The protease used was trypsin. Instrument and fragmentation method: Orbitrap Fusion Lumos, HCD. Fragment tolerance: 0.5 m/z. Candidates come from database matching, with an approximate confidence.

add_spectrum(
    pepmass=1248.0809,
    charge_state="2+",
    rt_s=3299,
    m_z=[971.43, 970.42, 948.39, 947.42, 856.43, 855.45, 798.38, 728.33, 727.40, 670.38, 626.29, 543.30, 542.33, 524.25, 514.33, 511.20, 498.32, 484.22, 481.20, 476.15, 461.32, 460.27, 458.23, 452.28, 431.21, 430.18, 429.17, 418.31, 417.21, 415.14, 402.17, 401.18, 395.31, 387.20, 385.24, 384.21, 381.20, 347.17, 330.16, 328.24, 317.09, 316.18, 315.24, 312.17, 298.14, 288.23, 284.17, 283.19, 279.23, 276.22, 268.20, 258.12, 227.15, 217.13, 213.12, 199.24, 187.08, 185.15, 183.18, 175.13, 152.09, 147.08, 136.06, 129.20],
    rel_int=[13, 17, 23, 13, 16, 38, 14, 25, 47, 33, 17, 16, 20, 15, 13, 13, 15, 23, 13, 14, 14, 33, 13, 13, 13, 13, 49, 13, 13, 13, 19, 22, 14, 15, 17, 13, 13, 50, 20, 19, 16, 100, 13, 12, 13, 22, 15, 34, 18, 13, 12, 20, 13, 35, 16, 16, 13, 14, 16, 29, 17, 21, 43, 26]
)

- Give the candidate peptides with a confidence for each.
  #1 TDVLLC(cam)VGNSM(ox)M(ox)GDDGAGPLLAEK	0.99

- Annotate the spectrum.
  - 147.08: y1
- 217.13: b2
- 258.12: y2-H2O
- 276.22: y2
- 288.23: a3
- 298.14: b3-H2O
- 316.18: b3
- 330.16: y3-NH3
- 347.17: y3
- 401.18: a4
- 429.17: b4
- 430.18: b4 13C
- 460.27: y4
- 461.32: y4 13C
- 514.33: a5
- 524.25: b5-H2O
- 542.33: b5
- 670.38: y6
- 727.40: y7
- 728.33: y7 13C
- 798.38: y8
- 855.45: y9
- 856.43: y9 13C
- 970.42: y10
- 971.43: y10 13C

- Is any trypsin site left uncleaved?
  None were missed.